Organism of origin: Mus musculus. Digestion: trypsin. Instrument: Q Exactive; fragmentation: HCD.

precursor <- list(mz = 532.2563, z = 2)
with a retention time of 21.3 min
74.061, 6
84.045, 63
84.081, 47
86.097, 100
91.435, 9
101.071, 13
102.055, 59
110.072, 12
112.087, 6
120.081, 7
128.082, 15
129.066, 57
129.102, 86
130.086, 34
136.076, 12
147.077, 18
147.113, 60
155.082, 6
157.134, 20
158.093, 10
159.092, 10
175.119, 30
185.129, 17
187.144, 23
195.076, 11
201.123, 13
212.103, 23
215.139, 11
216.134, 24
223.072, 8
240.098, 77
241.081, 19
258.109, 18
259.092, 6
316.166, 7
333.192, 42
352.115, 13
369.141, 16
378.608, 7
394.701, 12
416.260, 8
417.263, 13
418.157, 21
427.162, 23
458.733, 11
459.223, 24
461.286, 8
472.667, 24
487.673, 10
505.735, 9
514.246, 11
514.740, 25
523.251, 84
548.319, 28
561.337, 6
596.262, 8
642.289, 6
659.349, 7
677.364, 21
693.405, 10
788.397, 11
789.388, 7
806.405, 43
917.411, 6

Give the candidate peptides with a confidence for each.
EQEESKWK
Assignment confidence: almost certain

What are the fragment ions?
immonium E-18 84.05
immonium K-17 84.08
immonium Q 101.07
a_1 102.06
y_1-18 129.10
y_1-17 130.09
y_1 147.11
immonium W 159.09
SK internal 216.13
b_2-18 240.10
b_2-17 241.08
b_2 258.11
EE internal 259.09
y_2-17 316.17
y_2 333.19
b_3-18 369.14
y_6-18^2 394.70
y_7-18^2 458.73
y_7-17^2 459.22
y_3 461.29
precursor-18^2 523.25
y_4 548.32
y_5-18 659.35
y_5 677.36
y_6-18 788.40
y_6 806.41

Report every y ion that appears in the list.
y1, y2, y3, y4, y5 and y6.